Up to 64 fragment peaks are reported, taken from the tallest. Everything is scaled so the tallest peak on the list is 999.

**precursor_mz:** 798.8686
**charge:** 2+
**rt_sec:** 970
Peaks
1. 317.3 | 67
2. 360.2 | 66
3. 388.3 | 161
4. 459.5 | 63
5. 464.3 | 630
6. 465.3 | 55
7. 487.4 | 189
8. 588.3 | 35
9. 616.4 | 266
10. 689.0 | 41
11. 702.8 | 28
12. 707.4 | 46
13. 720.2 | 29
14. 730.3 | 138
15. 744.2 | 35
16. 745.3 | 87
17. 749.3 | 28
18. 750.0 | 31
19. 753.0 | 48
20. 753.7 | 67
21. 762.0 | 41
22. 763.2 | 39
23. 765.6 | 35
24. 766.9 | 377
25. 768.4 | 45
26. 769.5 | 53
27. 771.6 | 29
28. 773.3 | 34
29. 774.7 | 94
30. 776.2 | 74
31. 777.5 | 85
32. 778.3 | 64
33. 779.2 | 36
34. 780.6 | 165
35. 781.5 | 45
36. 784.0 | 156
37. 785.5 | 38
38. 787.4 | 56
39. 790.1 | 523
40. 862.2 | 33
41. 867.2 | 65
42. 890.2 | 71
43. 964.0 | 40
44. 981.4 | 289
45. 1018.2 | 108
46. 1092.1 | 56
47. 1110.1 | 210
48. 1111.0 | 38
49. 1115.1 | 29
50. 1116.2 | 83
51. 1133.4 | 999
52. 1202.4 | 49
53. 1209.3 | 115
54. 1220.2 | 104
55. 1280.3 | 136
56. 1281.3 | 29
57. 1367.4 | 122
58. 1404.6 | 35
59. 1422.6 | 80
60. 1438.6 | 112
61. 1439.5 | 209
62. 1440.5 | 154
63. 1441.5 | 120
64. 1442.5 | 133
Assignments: [(464.3, "y3"), (707.4, "y5"), (867.2, "y6"), (981.4, "y7"), (1110.1, "y8"), (1209.3, "y9"), (1280.3, "y10"), (388.3, "b2"), (487.4, "b3"), (616.4, "b4"), (730.3, "b5"), (890.2, "b6"), (1018.2, "b7"), (1133.4, "b8"), (1220.2, "b9"), (1422.6, "b10"), (1116.2, "b8-NH3"), (1202.4, "b9-H2O"), (1404.6, "b10-H2O"), (588.3, "a4"), (790.1, "precursor-H2O++"), (465.3, "y3 M+1"), (1111.0, "y8 M+1"), (1281.3, "y10 M+1")]
Ranked matches:
  [TMT6plex]-SAVENC[Carbamidomethyl]QDSW[Oxidation]R | strong
Elemental formula: C62[13C]4H102N19[15N]O24S; Theoretical neutral mass: 1595.7201 Da; Precursor error: +1.6 ppm; Bond coverage: 10 of 10

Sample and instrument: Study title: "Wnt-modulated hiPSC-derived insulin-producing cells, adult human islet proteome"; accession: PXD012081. The origin of the sample is Homo sapiens. Sample details: run type: fraction series; material: hiPSC-derived pancreatic endocrine cells and adult pancreatic islets (mixed in TMT pool); extract: basic pH reversed-phase peptide fraction. The protease used was trypsin. Data were collected with CID fragmentation on Orbitrap Fusion. Fragment m/z values are accurate only to about 0.5.